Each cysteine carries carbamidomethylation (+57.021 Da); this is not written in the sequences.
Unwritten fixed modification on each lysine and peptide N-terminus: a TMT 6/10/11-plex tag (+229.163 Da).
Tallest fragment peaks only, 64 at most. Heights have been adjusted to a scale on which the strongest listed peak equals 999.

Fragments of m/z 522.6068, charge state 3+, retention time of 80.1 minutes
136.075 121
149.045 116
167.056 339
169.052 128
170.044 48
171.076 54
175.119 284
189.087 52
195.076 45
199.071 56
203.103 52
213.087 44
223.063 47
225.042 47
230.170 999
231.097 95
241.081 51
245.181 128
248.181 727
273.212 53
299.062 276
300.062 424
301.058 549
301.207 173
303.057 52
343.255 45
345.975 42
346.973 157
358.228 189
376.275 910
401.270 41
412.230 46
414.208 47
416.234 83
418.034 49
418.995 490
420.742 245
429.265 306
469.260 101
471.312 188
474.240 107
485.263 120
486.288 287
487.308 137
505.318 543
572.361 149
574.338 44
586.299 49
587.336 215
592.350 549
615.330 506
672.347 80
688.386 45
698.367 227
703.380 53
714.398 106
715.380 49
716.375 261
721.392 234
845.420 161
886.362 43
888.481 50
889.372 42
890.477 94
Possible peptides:
  AQGETEESEK, firm, 99%
Mods: only the fixed ones
Elemental formula: C59[13C]8H110N14[15N]2O26
Calculated monoisotopic mass: 1564.7986 Da
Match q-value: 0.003
Order not shown by the fragments: none
Fragment ions: intact tag (230.17), a1 (273.21), b1 (301.21), y1 (376.28), a2 (401.27), b2 (429.27), b3-17 (469.26), b3 (486.29), y2-18 (487.31), y2 (505.32), y3-18 (574.34), a4 (587.34), y3 (592.35), b4 (615.33), a5 (688.39), b5-18 (698.37), y4-18 (703.38), b5 (716.38), y4 (721.39), b6 (845.42)

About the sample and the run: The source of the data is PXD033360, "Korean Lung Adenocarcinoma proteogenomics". The origin of the sample is Homo sapiens. Recorded for this sample: material: lung tissue; clinical group: never-smoker lung adenocarcinoma without EGFR or ALK alteration; extract: tryptic peptides, high-pH reversed-phase fraction, global proteome; fraction: 1. Proteins were cut into peptides with trypsin. MS2 spectra: HCD, acquired on Q Exactive.